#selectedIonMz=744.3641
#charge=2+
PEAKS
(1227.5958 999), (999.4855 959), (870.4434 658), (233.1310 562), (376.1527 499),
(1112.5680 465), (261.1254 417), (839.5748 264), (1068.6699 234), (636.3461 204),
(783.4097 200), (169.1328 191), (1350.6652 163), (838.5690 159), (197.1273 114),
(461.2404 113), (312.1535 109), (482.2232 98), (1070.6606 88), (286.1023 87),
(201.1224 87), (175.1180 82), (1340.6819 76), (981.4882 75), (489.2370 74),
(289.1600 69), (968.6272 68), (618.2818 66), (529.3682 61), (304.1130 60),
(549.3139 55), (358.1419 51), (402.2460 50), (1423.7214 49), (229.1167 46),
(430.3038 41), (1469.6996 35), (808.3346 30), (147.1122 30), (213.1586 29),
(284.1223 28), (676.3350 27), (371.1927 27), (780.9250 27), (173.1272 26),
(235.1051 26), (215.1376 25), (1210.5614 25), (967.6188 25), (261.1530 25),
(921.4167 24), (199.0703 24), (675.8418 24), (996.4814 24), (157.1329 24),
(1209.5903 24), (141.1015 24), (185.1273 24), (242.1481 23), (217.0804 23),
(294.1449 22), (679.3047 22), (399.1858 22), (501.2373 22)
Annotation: 175.1180 [y1] | 289.1600 [y2] | 402.2460 [y3] | 549.3139 [y4] | 636.3461 [y5] | 783.4097 [y6] | 870.4434 [y7] | 999.4855 [y8] | 1112.5680 [y9] | 1227.5958 [y10] | 1340.6819 [y11] | 261.1254 [b2] | 376.1527 [b3] | 489.2370 [b4] | 618.2818 [b5] | 1209.5903 [y10-H2O] | 1210.5614 [y10-NH3] | 197.1273 [b2-CH4SO] | 312.1535 [b3-CH4SO] | 358.1419 [b3-H2O] | 233.1310 [a2] | 461.2404 [a4] | 199.0703 [int ES-H2O] | 201.1224 [int LD-CO] | 217.0804 [int ES] | 229.1167 [int LD] | 235.1051 [int SF]
Best candidate: M(ox)LDIESFSFLNR (99%)
Modifications: oxidation on M1; Elemental formula: C66H102N16O21S; Calculated monoisotopic mass: 1486.7126 Da; Precursor mass error: +0.7 ppm; Backbone bonds with an ion: 11 of 11; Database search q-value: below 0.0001; Protein match: RuvB-like 2 (RUVBL2, Q9Y230); Protein's organism: Homo sapiens; Observed mass: 1486.714 Da; Peptide ends: one end was not made by the enzyme

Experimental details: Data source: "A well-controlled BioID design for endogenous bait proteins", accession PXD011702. Sampled organism(s): Homo sapiens. HCT116 cells, doxorubicin 1 µM and biotin 50 µM for 24 h, RIPA lysis, streptavidin bead enrichment of biotinylated proteins, on-bead trypsin digestion, label-free LC-MS/MS on Q Exactive (HCD). Experimental condition: strain: HCT116; material: cells; treatment: doxorubicin and biotin; dose: doxorubicin 1 µM; biotin 50 µM; time: 24 h; medium: McCoy's 5A with dialyzed FBS; extract: streptavidin enrichment of biotinylated proteins. The protease here was trypsin. MS/MS acquired on Q Exactive. Peaks come from MaxQuant's processed lists, in which most multiply charged fragments are given as 1+.